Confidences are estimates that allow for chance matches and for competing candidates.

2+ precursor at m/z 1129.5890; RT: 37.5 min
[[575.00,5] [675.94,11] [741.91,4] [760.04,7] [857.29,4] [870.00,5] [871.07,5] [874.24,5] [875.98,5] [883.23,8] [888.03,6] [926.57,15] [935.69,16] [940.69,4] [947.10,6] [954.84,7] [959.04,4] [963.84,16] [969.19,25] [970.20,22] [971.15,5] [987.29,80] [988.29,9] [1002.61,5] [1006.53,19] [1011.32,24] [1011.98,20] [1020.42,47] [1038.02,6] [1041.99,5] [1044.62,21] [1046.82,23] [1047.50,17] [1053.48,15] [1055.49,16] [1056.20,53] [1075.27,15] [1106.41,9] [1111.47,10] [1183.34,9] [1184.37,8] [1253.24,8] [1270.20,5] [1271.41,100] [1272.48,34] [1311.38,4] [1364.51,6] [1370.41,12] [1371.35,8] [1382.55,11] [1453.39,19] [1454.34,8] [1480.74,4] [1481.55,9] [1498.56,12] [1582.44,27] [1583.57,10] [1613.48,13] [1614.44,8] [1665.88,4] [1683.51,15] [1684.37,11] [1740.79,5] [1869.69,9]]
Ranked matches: {"LGPYTLDQVPVKAAETGEGLAE": "almost certain, 99%"}
Mods: none | Calculated mass: 2257.1478 Da | Error: +6.9 ppm | Matched intensity: 70% | Bonds covered: 15 of 21 | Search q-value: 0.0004 | Protein: Ribosome biogenesis GTPase A (C8U37_10814, A0A2T5IKU9) | Protein positions: 271-292 | Protein's organism: Trichococcus patagoniensis | Precursor neutral mass: 2257.163 Da
Fragment annotation:
m/z 1271.41: y13
m/z 987.29: b9
m/z 1056.20: b21^2 or a10
m/z 1020.42: b20^2
m/z 1272.48: y13+i
m/z 1582.44: b15
m/z 969.19: b9-18
m/z 1044.62: y20^2
m/z 1453.39: b14
m/z 963.84: b19^2
m/z 1683.51: b16
m/z 1075.27: y11
m/z 1613.48: y16
m/z 1498.56: y15
m/z 1370.41: y14
m/z 675.94: y7
m/z 1382.55: b13
m/z 1684.37: b16+i
m/z 1583.57: b15+i
m/z 1183.34: b11
m/z 1869.69: b18
m/z 988.29: b9+i
m/z 1481.55: y15-17
m/z 1371.35: y14+i
m/z 1454.34: b14+i
m/z 1184.37: b11+i
m/z 1614.44: y16+i
m/z 760.04: b7
m/z 947.10: y10
m/z 1364.51: b13-18
m/z 888.03: b8
m/z 875.98: y9
m/z 1740.79: b17
m/z 575.00: y6
m/z 871.07: b8-17
m/z 870.00: b8-18
m/z 1311.38: b12
m/z 741.91: b7-18

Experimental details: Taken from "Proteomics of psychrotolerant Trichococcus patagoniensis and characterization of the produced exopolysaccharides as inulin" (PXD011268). Organism of origin: Trichococcus patagoniensis. Sample conditions: strain: DSM 18806T; material: cells; treatment: growth at 0 °C; extract: French press lysate, in-gel tryptic digest; fraction: gel slice c. Protein cleavage by trypsin. Acquisition details: instrument LTQ Orbitrap, fragmentation CID. Expect fragment mass errors of up to 0.5 m/z.